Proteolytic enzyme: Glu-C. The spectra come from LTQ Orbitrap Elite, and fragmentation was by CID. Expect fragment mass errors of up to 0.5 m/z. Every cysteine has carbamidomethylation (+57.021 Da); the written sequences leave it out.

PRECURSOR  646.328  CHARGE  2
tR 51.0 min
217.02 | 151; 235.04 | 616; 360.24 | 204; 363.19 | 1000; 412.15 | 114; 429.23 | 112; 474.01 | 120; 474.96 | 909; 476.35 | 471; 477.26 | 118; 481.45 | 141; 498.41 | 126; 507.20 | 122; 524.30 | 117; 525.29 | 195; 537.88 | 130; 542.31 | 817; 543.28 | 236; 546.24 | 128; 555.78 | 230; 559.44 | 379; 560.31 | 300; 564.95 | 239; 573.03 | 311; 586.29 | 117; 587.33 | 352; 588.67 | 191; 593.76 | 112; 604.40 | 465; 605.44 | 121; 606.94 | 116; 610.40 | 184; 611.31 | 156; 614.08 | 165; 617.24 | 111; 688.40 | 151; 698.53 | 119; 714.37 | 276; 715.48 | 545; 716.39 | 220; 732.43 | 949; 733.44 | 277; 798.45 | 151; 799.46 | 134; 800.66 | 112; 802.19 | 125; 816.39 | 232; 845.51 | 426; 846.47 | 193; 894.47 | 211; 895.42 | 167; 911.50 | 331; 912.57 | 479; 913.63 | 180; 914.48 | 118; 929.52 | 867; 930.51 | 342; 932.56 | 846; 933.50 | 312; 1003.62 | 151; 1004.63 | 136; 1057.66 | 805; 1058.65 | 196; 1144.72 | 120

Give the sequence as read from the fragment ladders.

Precursor m/z 646.328, charge 2+, neutral mass 1290.641 Da.

With water plus a proton (19.018) as the starting point, the y ladder from the C-terminus reads:
y2 235.04: +216.02 = perhaps D + T, or E + S (order unknown)
y3 363.19: +128.15 = K/Q
y4 476.35: +113.16 = L/I
y5 604.40: +128.05 = K/Q
y6 732.43: +128.03 = K/Q
y7 845.51: +113.08 = L/I
y8 932.56: +87.05 = S
y9 1003.62: +71.06 = A
MH+ - last y ion: 288.03 = perhaps C(+57.02) + K/Q (order unknown)

b ladder, starting at 1.007 for a proton, read from the N-terminus:
b(n) 360.24: +359.23 = an unassigned stretch
b(n) 688.40: +328.16 = an unassigned stretch
b(n) 816.39: +127.99 = K/Q
b(n) 929.52: +113.13 = L/I
b(n) 1057.66: +128.14 = K/Q
b(n) 1144.72: +87.06 = S
Taking water and the last b ion from MH+ leaves 128.92 = E

What the steps support is [gap 288.03]ASL(K/Q)(K/Q)L(K/Q)SE; they leave the rest open. Leu and Ile weigh the same, so both are written L.

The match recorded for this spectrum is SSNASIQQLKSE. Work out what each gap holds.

SSN accounts for the 288.03 gap (calc. 288.107).
Total: 1290.642 Da calculated, 1290.641 Da from the precursor.

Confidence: 99%
Fragment annotation:
* 235.04 = y(2)
* 360.24 = b(4)
* 363.19 = y(3)
* 429.23 = b(5)-H2O
* 476.35 = y(4)
* 477.26 = y(4) iso1
* 542.31 = b(6)-H2O
* 559.44 = y(10)^2+
* 573.03 = b(11)^2+
* 587.33 = y(5)-NH3
* 604.40 = y(5)
* 605.44 = y(5) iso1
* 688.40 = b(7)
* 732.43 = y(6)
* 733.44 = y(6) iso1
* 798.45 = b(8)-H2O
* 816.39 = b(8)
* 845.51 = y(7)
* 846.47 = y(7) iso1
* 911.50 = b(9)-H2O
* 929.52 = b(9)
* 930.51 = b(9) iso1
* 932.56 = y(8)
* 933.50 = y(8) iso1
* 1003.62 = y(9)
* 1057.66 = b(10)
* 1058.65 = b(10) iso1
* 1144.72 = b(11)